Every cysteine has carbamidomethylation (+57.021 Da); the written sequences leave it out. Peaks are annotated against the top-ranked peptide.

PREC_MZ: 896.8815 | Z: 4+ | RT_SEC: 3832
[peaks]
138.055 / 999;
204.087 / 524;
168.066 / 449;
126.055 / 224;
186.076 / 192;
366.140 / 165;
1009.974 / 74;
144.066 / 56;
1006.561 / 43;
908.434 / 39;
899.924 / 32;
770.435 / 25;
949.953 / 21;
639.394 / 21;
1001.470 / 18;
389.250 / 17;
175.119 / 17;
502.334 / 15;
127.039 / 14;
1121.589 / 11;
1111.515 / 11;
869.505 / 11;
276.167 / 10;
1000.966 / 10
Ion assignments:
ion	m/z
y1 +R	175.119
y2 +T	276.167
y3 +L	389.250
y4 +L	502.334
y5 +H	639.394
y6 +M	770.435
y7 +V	869.505
y8 +H	1006.561
y9 +D	1121.589
oxonium HexNAc fragment	138.055
oxonium HexNAc fragment	144.066
oxonium HexNAc-2H2O	168.066
oxonium HexNAc-H2O	186.076
oxonium HexNAc	204.087
oxonium HexHexNAc	366.140
Y0^2	908.434
Y1^2	1009.974
Y2^2	1111.515
Sequences that fit:
* YGNMTQDHVMHLLTR with an N-glycan of about 1769 Da, composition not settled (good)

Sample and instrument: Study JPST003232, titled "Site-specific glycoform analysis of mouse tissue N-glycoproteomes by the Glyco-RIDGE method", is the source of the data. In terms of species, the sample is from Mus musculus. The study maps site-specific N-glycoforms across six mouse tissues (kidney, liver, pancreas, spleen, stomach, testis) to compare glycan heterogeneity between tissues. It uses an MS1-based glycopeptide detection method (Glyco-RIDGE). Glycopeptides were desialylated and some were fractionated on reversed-phase (ODS) before LC-MS. Experimental condition: material: spleen. Enzyme used for proteolysis: trypsin. The data come from LTQ Orbitrap Velos.